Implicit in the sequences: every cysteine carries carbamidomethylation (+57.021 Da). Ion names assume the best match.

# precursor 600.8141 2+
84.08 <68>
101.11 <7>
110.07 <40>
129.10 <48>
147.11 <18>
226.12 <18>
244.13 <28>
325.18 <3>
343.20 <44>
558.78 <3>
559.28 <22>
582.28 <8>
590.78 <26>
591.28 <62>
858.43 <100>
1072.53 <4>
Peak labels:
m/z 858.43: y7
m/z 84.08: K-NH3 immonium
m/z 129.10: y1-H2O
m/z 343.20: b3
m/z 244.13: b2
m/z 226.12: b2-H2O
m/z 147.11: y1
m/z 101.11: a1
m/z 1072.53: y9
m/z 325.18: b3-H2O
Possible identities: {"KDVPQTQQEK": "90%"}
Chemical formula: C50H85N15O19; Calculated monoisotopic mass: 1199.6146 Da; Intensity explained: 68%; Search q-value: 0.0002; Species: Pseudomonas putida; Order not shown by the fragments: P4-E9

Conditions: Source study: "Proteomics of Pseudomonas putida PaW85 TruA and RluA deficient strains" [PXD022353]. The sample material stems from Pseudomonas putida KT2440. Experimental condition: strain: PaW85 (KT2440 isogenic); material: whole cells; genotype: wild type; medium: M9 glucose + casamino acids; time: mid-log phase. Digestion protease: trypsin. Data acquired on LTQ Orbitrap XL.